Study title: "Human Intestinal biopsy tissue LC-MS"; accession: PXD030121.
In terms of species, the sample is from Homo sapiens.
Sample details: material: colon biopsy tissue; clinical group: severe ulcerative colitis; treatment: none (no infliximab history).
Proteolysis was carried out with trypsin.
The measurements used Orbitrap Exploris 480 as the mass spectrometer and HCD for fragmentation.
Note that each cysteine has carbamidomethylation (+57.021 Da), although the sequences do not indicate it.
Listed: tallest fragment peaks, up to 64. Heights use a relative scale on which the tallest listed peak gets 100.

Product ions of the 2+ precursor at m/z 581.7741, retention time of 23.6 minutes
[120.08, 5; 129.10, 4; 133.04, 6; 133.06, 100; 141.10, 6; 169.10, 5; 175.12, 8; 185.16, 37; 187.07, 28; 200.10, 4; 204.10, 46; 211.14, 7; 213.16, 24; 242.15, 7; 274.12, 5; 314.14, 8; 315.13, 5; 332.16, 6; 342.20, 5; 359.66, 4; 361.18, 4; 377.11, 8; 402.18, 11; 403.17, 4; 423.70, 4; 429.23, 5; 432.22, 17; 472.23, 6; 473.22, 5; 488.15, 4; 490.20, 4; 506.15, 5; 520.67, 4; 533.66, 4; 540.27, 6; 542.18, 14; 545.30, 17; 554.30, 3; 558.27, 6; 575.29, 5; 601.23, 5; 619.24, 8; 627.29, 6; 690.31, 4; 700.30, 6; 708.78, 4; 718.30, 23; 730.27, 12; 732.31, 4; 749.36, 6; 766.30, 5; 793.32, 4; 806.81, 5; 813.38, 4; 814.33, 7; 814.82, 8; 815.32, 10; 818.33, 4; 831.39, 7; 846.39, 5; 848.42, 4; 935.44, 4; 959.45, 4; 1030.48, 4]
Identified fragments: 133.04 -> immonium C(cam); 133.06 -> y1+; 185.16 -> a2+; 187.07 -> y2-NH3+; 200.10 -> internal-QA; 204.10 -> y2+; 213.16 -> b2+; 242.15 -> internal-LQ; 274.12 -> internal-CL; 314.14 -> y3-H2O+; 315.13 -> y3-NH3+; 332.16 -> y3+; 342.20 -> b3+; 377.11 -> internal-SEC; 402.18 -> internal-CLQ; 429.23 -> b4+; 490.20 -> internal-SECL; 506.15 -> internal-ESEC; 540.27 -> b5-H2O+; 558.27 -> b5+; 690.31 -> a6+; 700.30 -> b6-H2O+; 718.30 -> b6+; 813.38 -> b7-H2O+; 831.39 -> b7+; 959.45 -> b8+; 1030.48 -> b9+
Proposed sequence: LVESECLQAN (confidence 99%)
Modified residues: only the fixed ones
Theoretical neutral mass: 1161.5336 Da
Precursor mass error: +0.1 ppm
Source protein: Thioredoxin domain-containing protein 17 (TXNDC17, Q9BRA2)
Stretches of unproven order: L1-V2